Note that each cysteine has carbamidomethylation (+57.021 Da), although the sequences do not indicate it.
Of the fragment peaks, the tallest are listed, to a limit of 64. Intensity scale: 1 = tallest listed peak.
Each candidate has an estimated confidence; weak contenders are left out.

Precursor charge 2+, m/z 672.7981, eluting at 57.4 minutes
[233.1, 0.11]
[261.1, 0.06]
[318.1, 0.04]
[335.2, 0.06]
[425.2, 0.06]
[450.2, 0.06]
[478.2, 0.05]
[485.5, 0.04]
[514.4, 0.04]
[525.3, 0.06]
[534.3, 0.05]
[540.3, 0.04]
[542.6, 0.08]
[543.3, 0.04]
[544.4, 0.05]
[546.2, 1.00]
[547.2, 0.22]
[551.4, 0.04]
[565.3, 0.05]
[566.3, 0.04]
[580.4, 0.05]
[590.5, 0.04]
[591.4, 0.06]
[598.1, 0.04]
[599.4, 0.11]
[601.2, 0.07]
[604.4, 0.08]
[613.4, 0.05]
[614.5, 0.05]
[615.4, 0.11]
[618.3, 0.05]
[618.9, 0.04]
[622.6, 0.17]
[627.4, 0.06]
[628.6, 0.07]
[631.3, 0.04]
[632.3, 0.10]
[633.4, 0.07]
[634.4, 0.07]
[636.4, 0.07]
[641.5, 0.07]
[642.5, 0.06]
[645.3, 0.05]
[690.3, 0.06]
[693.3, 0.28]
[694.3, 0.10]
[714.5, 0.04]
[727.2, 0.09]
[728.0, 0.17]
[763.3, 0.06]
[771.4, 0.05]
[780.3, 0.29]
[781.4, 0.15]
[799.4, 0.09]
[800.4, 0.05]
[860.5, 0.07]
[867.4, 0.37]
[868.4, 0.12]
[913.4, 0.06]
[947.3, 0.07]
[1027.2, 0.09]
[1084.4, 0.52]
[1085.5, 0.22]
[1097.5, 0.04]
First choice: FIGCSSFPNCR (0.99)
Modifications: only the fixed ones; Chemical formula: C57H85N17O17S2; Calculated monoisotopic mass: 1343.5751 Da; Mass error: +4.9 ppm; Explained intensity: 54%; Cleavages seen: 7 of 10; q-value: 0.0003; Protein: DNA topoisomerase 1 (topA, Q601V4); Residues: 601-611; Taxon: Mesomycoplasma hyopneumoniae; Neutral mass: 1343.582 Da; Residues whose order the peaks leave open: G3-C4, P8-N9, C10-R11
Peak labels:
| m/z | ion |
|---|---|
| 335.2 | y2 |
| 546.2 | y4 |
| 693.3 | y5 |
| 780.3 | y6 |
| 867.4 | y7 |
| 1084.4 | y9 |
| 542.6 | y9^2 |
| 599.4 | y10^2 |
| 261.1 | b2 |
| 478.2 | b4 |
| 565.3 | b5 |
| 799.4 | b7 |
| 763.3 | y6-NH3 |
| 233.1 | a2 |
| 450.2 | a4 |
| 694.3 | y5 isotope |
| 800.4 | b7 isotope |
| 868.4 | y7 isotope |
| 1085.5 | y9 isotope |

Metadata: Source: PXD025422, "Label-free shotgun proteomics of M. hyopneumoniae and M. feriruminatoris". The study covers Mesomycoplasma hyopneumoniae 232 and Mycoplasma feriruminatoris. Conditions of this sample: strain: 232; material: cells; medium: Hayflick medium without glucose with 0.5% sodium pyruvate; time: 48 h growth. The peptides result from digestion with trypsin. Run on LTQ Orbitrap Velos, fragmented with CID. Expect fragment mass errors of up to 0.5 m/z.